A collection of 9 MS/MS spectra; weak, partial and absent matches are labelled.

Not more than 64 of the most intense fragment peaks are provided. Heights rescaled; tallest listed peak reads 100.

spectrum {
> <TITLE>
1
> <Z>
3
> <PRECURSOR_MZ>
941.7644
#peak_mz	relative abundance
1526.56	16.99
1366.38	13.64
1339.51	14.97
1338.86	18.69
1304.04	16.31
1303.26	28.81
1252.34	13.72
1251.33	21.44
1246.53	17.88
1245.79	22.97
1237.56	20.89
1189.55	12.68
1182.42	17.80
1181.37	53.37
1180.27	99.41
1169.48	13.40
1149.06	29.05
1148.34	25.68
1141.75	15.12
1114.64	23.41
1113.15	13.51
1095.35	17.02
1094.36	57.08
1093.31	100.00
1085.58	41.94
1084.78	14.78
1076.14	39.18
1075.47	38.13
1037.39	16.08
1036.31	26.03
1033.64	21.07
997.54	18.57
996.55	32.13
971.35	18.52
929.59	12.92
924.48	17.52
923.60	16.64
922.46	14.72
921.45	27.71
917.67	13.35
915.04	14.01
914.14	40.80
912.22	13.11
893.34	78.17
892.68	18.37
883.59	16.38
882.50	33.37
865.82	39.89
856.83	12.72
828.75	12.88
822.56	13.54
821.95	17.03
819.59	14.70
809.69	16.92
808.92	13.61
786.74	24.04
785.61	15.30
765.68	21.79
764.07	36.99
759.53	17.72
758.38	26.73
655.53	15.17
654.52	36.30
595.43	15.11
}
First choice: KDALLIEVN(+0.98)PYAEDASGDYYC(+45.99)LDAK (fair)
Annotation: b6 at 654.52; b6 isotope at 655.53; y6 at 758.38; b14++ at 786.74; b15++ at 822.56; b16++ or y15++ at 865.82; b8 at 882.50; b8 isotope at 883.59; y16++ at 914.14; y7 at 921.45; y7 isotope at 922.46; y17++ at 971.35; b19++ at 1033.64; y8 at 1036.31; y8 isotope at 1037.39; y19++ at 1085.58; y9 at 1093.31; y9 isotope at 1094.36; y20++ at 1141.75; y10 at 1180.27; y10 isotope at 1181.37; b21++ or y21-H2O++ at 1189.55; y11 at 1251.33; y11 isotope at 1252.34; y12 at 1366.38

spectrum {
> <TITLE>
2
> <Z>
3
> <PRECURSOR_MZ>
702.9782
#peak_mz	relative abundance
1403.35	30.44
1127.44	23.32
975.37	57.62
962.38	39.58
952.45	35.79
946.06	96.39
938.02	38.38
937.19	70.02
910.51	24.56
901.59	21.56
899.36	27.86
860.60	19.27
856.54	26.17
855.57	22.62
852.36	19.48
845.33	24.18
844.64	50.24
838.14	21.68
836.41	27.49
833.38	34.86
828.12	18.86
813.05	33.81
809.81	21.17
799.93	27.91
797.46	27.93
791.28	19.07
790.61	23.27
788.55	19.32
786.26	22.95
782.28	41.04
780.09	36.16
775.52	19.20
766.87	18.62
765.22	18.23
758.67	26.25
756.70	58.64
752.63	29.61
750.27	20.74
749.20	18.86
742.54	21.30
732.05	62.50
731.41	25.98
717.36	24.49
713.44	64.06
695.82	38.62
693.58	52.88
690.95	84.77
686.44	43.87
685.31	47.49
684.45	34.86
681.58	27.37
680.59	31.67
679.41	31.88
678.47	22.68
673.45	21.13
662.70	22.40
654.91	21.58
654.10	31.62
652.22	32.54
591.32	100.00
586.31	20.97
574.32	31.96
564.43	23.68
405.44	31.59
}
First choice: SEAMFDYSTLEELWNSGK (firm)
Annotation: y4 at 405.44; b10-H2O++ at 564.43; y5 at 591.32; b12-H2O++ at 693.58; y7 at 833.38; y14++ at 845.33; b14++ at 852.36; y15-H2O++ at 901.59; y15++ at 910.51; y16++ at 946.06; b16++ at 952.45; y8 at 962.38; b10-H2O at 1127.44

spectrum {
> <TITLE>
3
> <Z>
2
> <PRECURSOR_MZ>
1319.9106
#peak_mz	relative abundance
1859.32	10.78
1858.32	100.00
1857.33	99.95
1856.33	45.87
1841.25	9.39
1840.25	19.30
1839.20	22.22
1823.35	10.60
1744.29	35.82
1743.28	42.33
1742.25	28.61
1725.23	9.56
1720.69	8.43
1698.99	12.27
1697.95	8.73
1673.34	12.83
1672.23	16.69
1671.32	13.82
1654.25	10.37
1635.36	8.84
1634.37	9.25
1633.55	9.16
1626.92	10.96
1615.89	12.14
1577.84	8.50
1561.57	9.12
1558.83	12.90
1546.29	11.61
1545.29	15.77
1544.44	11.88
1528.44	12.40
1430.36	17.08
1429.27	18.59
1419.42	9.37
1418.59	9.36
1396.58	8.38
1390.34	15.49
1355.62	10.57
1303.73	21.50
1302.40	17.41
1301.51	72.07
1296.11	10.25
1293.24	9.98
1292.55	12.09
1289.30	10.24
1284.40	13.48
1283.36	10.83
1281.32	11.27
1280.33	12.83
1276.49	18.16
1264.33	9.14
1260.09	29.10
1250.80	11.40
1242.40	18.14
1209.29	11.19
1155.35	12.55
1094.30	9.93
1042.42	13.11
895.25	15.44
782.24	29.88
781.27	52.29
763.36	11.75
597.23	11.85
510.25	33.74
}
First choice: GDGSMGNC(+45.99)C(+47.98)SGFC(+45.99)WQANPSSPGSC(+45.99)T (speculative)
Annotation: y5 at 510.25; y6 at 597.23; y8 at 781.27; y8 isotope at 782.24; y9 at 895.25; y11 at 1094.30; y12 at 1280.33; y12 isotope at 1281.32; y13 at 1429.27; y13 isotope at 1430.36; b14 at 1545.29; b14 isotope at 1546.29; y15 at 1633.55; y15 isotope at 1634.37; y16 at 1720.69

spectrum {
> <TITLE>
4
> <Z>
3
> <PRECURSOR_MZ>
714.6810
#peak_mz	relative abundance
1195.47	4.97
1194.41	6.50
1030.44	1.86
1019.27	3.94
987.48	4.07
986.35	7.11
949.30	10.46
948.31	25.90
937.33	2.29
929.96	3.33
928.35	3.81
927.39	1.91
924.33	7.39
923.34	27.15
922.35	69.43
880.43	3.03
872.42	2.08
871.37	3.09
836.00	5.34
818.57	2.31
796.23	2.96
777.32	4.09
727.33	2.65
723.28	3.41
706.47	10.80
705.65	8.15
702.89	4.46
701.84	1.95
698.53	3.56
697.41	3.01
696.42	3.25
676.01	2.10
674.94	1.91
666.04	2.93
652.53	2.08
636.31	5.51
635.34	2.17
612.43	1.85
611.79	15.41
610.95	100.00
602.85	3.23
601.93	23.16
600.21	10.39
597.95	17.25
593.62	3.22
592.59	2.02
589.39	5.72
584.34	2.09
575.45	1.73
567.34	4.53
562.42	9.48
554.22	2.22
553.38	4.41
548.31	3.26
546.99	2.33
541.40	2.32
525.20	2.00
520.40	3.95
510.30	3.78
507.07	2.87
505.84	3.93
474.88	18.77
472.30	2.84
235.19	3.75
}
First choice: RTVDYTADPHN(+0.98)GFNAVVHK (good)
Annotation: b4 at 472.30; b9++ at 510.30; y5 at 553.38; y10++ at 562.42; y11-H2O++ at 601.93; y11++ at 610.95; b5 at 635.34; b11++ at 636.31; y15++ at 836.00; b16++ at 880.43; b8 at 922.35; b8 isotope at 923.34; b17++ at 929.96; y9 at 986.35; y9 isotope at 987.48

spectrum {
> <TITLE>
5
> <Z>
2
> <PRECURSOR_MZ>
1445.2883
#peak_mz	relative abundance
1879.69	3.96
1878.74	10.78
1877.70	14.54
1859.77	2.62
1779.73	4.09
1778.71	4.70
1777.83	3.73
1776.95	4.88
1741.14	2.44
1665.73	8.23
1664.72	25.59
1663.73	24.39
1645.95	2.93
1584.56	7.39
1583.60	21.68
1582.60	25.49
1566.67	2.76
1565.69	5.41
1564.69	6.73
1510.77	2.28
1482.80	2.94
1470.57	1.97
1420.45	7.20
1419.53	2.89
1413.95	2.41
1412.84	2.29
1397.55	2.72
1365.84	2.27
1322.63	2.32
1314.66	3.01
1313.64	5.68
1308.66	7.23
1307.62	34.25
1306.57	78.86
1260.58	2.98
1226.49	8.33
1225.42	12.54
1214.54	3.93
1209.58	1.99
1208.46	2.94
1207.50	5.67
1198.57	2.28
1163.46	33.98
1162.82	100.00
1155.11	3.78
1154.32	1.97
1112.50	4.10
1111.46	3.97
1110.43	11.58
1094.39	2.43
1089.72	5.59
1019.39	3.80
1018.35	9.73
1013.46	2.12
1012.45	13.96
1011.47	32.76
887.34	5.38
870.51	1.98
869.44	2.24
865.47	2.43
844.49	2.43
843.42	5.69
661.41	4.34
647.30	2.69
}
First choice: SAAYTAPPQPQLPFIPVVPAPVESANVK with an M+1 precursor (firm)
Annotation: y6 at 647.30; y8 at 843.42; y8 isotope at 844.49; b9 at 887.34; y10 at 1011.47; y10 isotope at 1012.45; b11-H2O at 1094.39; y11 at 1110.43; y11 isotope at 1111.46; b11 at 1112.50; y22++ at 1162.82; b12-H2O at 1207.50; b12 at 1225.42; b12 isotope at 1226.49; y13 at 1306.57; y13 isotope at 1307.62; b13 at 1322.63; b15-H2O at 1564.69; b15 at 1582.60; b15 isotope at 1583.60; y16 at 1663.73; y16 isotope at 1664.72; y17 at 1776.95; y17 isotope at 1777.83; b17 at 1778.71; b17 isotope at 1779.73; b18-H2O at 1859.77; b18 at 1877.70; b18 isotope at 1878.74

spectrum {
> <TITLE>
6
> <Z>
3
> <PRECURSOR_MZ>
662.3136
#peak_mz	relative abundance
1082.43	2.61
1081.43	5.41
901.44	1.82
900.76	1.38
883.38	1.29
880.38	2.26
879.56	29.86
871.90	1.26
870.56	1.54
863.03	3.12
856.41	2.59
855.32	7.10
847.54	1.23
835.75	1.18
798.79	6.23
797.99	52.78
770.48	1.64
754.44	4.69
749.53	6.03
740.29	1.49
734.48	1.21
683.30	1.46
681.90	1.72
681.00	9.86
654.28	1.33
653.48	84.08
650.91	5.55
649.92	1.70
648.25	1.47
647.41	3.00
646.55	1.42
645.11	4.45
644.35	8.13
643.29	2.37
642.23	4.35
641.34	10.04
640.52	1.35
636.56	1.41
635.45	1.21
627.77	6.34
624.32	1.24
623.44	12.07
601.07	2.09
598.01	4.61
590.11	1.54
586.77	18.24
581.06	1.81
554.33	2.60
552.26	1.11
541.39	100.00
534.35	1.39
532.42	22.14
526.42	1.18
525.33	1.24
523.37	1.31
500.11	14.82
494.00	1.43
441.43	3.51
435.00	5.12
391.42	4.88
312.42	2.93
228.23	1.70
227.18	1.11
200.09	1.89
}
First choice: NIYPHN(+0.98)YVDYNRYPR (good)
Annotation: b3 at 391.42; y11+++ at 500.11; y12+++ at 532.42; y8++ at 541.39; y13+++ at 586.77; y9++ at 623.44; y10++ at 681.00; y11++ at 749.53; y12++ at 797.99; y13++ at 879.56

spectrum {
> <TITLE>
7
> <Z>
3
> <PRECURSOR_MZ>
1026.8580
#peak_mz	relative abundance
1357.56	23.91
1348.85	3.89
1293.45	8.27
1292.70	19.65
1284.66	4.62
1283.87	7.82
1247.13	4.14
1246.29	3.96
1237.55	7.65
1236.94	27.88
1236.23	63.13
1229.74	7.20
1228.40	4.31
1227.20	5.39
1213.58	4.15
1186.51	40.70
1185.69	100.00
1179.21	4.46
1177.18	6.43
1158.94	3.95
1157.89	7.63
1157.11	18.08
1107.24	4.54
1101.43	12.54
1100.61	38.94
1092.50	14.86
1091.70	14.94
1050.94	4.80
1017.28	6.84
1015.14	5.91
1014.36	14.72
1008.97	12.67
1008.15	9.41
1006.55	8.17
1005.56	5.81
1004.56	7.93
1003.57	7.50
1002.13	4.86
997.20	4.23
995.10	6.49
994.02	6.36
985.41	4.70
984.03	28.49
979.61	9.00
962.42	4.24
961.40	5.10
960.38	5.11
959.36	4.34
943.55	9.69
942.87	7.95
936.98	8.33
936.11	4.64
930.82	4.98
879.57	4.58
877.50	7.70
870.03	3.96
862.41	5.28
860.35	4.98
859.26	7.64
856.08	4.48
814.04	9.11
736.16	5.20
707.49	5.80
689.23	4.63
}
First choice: SYLELTGIQNSLMGVTSAQHSVSQGNNLK with an M+2 precursor (firm)
Annotation: b6 at 707.49; y16++ at 814.04; b8 at 877.50; y17++ at 879.57; y18++ at 936.11; y19++ at 979.61; y21-H2O++ or a10 at 1091.70; y21++ at 1100.61; y22++ at 1157.11; y23++ at 1185.69; y24++ at 1236.23; y25++ at 1292.70; y26++ at 1357.56

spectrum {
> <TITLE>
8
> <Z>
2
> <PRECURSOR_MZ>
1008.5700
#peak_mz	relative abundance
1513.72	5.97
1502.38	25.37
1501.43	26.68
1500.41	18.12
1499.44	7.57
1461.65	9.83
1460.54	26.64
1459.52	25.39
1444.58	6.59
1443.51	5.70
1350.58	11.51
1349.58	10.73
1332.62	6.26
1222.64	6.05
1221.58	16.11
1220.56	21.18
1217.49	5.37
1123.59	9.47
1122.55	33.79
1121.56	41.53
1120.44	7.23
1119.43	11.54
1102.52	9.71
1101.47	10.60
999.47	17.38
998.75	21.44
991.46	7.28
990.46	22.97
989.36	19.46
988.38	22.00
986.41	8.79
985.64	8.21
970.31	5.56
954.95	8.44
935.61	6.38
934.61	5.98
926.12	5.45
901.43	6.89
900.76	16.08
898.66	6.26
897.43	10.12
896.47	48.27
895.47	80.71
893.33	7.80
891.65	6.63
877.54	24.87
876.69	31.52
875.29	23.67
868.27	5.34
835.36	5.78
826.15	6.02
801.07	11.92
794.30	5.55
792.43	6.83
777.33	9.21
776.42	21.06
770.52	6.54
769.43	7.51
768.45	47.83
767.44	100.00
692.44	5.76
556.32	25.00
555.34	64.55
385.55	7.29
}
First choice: TIAESYEVLIKPDGIPLR with an M+2 precursor (good)
Annotation: y5 at 555.34; y5 isotope at 556.32; y7 at 767.44; y7 isotope at 768.45; b7-H2O at 776.42; b7-H2O isotope at 777.33; b7 at 794.30; b8-H2O at 875.29; b8 at 893.33; y8 at 895.47; y8 isotope at 896.47; y16++ at 900.76; b9-H2O at 988.38; y9-H2O at 990.46; prec-H2O++ at 998.75; b10-H2O at 1101.47; b10 at 1119.43; b10 isotope at 1120.44; y10 at 1121.56; y10 isotope at 1122.55; y11 at 1220.56; y11 isotope at 1221.58; y12-NH3 at 1332.62; y12 at 1349.58; b13 at 1459.52; b13 isotope at 1460.54

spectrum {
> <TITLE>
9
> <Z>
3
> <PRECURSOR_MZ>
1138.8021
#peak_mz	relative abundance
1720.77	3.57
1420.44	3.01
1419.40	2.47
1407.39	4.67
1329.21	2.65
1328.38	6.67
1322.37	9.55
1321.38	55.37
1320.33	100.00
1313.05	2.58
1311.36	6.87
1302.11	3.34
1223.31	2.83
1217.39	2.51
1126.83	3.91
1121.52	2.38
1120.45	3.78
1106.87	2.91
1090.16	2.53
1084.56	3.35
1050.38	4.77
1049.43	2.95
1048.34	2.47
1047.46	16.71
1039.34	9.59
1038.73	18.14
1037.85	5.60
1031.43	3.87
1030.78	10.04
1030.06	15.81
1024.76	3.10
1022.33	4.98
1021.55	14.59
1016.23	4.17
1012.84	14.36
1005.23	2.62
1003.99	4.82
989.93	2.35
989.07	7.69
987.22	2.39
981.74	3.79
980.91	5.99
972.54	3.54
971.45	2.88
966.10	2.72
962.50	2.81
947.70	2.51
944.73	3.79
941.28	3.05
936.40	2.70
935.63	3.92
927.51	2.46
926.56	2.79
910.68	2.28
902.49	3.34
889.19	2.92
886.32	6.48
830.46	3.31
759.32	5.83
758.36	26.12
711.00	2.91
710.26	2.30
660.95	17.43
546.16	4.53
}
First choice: ENNNEGNSNNHNNNQNDAVPSSYQPDNEQR with an M+1 precursor (fair) / ENNNEGNSNNHNNNQN(+0.98)DAVPSSYQPDNEQR (speculative)
A deamidated peptide is hard to tell from a heavier isotope of the unmodified one.
Annotation for the leading candidate: y4 at 546.16; y6 at 758.36; y6 isotope at 759.32; y7 at 886.32; b17++ at 962.50; y8-H2O at 1031.43; b19-NH3++ at 1039.34; b19++ at 1047.46; y8 at 1049.43; y10 at 1223.31; y11 at 1320.33; y11 isotope at 1321.38

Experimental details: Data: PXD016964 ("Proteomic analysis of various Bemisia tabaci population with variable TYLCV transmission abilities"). Organism of origin: Bemisia tabaci. The sample: material: whole adult insects; medium: cotton seedlings. Enzyme: trypsin. MS/MS acquired on LTQ Orbitrap Velos. MS2 resolution: low (0.5 m/z tolerance).